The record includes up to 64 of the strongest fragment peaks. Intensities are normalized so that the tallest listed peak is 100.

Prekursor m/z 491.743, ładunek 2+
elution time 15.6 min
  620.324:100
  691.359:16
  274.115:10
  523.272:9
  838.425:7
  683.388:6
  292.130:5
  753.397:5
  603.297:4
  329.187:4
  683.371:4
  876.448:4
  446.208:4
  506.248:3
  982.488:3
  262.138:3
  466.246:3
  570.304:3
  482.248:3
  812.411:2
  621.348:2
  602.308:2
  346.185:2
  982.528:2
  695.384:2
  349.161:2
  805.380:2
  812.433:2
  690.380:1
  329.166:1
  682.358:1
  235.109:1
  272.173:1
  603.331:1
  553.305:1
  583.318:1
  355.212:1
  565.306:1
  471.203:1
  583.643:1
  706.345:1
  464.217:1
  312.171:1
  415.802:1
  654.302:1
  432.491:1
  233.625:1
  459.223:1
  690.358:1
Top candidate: GSFAPGHGPR
Reliability: very high
Monoisotopic mass: 981.4781 Da
Cleavages seen: 7 of 9
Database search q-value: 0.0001
Source protein: Transmembrane protein 160 (TMEM160, Q9NX00)
Protein positions: 35-44
Stretches of unproven order: G1-S2, P9-R10
What each peak is: y2 = 272.173 | y3 = 329.187 | y4 = 466.246 | y5 = 523.272 | y5^2 = 262.138 | y6 = 620.324 | y7 = 691.359 | y7^2 = 346.185 | y8 = 838.425 | b3 = 292.130 | b7 = 654.302 | y3-NH3 = 312.171 | y5-NH3 = 506.248 | y6-NH3 = 603.297 | b3-H2O = 274.115 | int(PGHG) = 349.161

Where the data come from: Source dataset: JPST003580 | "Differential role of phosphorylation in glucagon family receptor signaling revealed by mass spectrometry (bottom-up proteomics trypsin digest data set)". The sample comes from Homo sapiens. The sample: strain: FreeStyle 293-F; material: cells; treatment: vehicle (DMSO); time: 10 min. The enzyme used for digestion was trypsin.